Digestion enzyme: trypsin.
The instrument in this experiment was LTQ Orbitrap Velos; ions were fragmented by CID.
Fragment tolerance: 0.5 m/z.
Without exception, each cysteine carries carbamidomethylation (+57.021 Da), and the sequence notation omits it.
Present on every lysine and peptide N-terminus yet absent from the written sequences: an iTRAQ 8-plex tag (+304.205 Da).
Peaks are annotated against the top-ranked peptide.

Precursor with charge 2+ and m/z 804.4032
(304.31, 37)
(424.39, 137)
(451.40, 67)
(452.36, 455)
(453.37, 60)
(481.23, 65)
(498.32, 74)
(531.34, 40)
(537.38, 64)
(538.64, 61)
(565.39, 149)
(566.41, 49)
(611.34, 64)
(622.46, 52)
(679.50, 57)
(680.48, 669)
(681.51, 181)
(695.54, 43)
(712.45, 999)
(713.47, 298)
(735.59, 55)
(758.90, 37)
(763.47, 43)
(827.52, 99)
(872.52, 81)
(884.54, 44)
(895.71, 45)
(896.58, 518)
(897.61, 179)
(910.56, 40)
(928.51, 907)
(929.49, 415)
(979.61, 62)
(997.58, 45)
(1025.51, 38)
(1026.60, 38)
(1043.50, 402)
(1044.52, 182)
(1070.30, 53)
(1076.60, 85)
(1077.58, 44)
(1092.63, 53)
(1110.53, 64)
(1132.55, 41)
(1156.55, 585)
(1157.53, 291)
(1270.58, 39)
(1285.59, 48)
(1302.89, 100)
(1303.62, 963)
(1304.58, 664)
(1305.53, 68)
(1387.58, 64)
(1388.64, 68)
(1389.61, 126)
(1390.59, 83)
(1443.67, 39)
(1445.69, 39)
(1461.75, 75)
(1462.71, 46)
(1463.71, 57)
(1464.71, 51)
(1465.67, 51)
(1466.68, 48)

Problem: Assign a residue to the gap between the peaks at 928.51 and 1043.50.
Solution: A difference of 114.99 is observed; it matches aspartate (D), residue mass 115.03.

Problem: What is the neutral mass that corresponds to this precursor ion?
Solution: Result 1606.792 Da; calc: (m/z − 1.00728) × 2.

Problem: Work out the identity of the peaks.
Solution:
| m/z | ion |
|---|---|
| 712.45 | y5 |
| 928.51 | y7 |
| 680.48 | b3 |
| 1156.55 | y9 |
| 896.58 | b5 |
| 452.36 | b1 |
| 929.49 | y7 isotope |
| 1043.50 | y8 |
| 713.47 | y5 isotope |
| 1157.53 | y9 isotope |
| 1044.52 | y8 isotope |
| 681.51 | b3 isotope |
| 897.61 | b5 isotope |
| 565.39 | b2 |
| 424.39 | a1 |
| 827.52 | y6 |
| 498.32 | y3 |
| 481.23 | y3-NH3 |
| 611.34 | y4 |
| 537.38 | a2 |
| 979.61 | b6-H2O |
| 453.37 | b1 isotope |
| 1092.63 | b7-H2O |
| 566.41 | b2 isotope |
| 997.58 | b6 |
| 763.47 | b4-H2O |
| 910.56 | y7-H2O |
| 1270.58 | b8 |
| 1025.51 | y8-H2O |

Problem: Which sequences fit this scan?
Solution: FLDTDTICYR - almost certain

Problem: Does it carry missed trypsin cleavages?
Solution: No.

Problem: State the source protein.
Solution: ATP synthase mitochondrial F1 complex assembly factor 2 (Atpaf2, A0ABK0LH14, Rattus norvegicus), residues 270 to 279.